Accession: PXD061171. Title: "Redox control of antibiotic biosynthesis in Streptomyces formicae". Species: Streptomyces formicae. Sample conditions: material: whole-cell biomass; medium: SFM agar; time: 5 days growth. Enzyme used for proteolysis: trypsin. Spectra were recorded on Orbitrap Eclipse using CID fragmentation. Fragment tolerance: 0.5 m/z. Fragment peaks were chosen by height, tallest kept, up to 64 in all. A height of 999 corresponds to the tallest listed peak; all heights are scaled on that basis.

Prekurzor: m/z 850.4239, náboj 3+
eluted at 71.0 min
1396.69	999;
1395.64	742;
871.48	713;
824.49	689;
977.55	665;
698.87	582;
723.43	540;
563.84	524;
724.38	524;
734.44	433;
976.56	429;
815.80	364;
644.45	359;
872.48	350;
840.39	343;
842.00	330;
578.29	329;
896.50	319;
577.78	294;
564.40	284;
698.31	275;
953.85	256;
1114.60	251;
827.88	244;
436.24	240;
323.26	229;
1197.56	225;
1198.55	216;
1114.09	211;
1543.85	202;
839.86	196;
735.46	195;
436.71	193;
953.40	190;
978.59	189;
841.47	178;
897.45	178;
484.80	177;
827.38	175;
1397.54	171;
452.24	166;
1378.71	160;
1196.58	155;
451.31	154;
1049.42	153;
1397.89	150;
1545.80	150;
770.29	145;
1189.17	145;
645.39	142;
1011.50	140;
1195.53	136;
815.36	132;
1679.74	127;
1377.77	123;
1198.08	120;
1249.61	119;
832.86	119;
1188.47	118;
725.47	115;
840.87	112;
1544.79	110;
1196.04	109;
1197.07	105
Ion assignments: y5 at 644.45, y7 at 896.50, y8 at 1011.50, y9 2+ at 563.84, y10 at 1197.56, y12 at 1395.64, y14 2+ at 840.39, b5 at 734.44, b6 at 871.48, b6 2+ at 436.24, b7 2+ at 484.80, b8 2+ at 578.29, b12 2+ at 770.29, b13 2+ at 827.88, b15 2+ at 953.85, b19 2+ at 1188.47, y12 2+ or b16 3+ at 698.31, y5 isotope at 645.39, b5 isotope at 735.46, b6 isotope at 872.48, y7 isotope at 897.45
Top hit: [TMTpro]-GVSGEHPWPTADDHDWALVR
Probability correct: 99%
Next best: -
PTMs: a TMTpro tag on the N-terminus; Chemical formula: C108[13C]7H166N30[15N]2O34; Theoretical neutral mass: 2548.2420 Da; Matched intensity: 37%; Bond coverage: 10 of 19; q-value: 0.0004; From protein: Probable allantoicase (alc, A0A291QJ86); Species: Streptomyces formicae; Observed mass: 2548.250 Da; Order not fixed by the main ion series: G1-E5, P9-T10, H14-D15, W16-V19